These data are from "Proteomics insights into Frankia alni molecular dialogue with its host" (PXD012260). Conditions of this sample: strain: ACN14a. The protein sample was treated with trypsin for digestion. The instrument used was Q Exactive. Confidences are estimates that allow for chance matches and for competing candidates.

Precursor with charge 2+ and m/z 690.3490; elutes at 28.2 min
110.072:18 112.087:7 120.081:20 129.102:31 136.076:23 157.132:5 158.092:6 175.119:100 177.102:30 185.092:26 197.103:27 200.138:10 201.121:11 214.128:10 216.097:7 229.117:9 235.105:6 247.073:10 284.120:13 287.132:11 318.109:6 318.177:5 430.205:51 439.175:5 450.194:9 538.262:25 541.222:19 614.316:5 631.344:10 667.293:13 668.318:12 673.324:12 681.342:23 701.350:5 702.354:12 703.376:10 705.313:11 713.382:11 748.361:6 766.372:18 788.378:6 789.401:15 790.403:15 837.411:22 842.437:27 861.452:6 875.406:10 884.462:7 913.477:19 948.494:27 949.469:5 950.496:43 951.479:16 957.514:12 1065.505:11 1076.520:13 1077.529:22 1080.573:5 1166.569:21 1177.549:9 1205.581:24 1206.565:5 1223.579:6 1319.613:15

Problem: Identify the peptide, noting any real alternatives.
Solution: GRTDLAVEAYER, 99%

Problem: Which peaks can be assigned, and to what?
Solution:
immonium R-NH3 112.087
immonium Y 136.076
y1-NH3+ 158.092
y1+ 175.119
b2-NH3+ 197.103
DL-CO internal 201.121
b2+ 214.128
DL internal 229.117
AY internal 235.105
y2-NH3+ 287.132
b4+ 430.205
y3-NH3+ 450.194
y4+ 538.262
p-H2O++ 681.342
y6-H2O+ 748.361
y6+ 766.372
y7+ 837.411
b8+ 842.437
b9+ 913.477
y8+ 950.496
y10+ 1166.569
b11+ 1205.581

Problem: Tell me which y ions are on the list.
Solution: y1, y4, y6, y7, y8 and y10.

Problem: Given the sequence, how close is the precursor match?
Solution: m/z calculated: 690.3493. Resulting error: -0.5 ppm.

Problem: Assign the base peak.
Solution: The ion y1+ gives the peak at m/z 175.119; it corresponds to the last residue (R), charge 1+.

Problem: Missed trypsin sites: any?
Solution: The enzyme failed to cut after R2, giving a count of 1.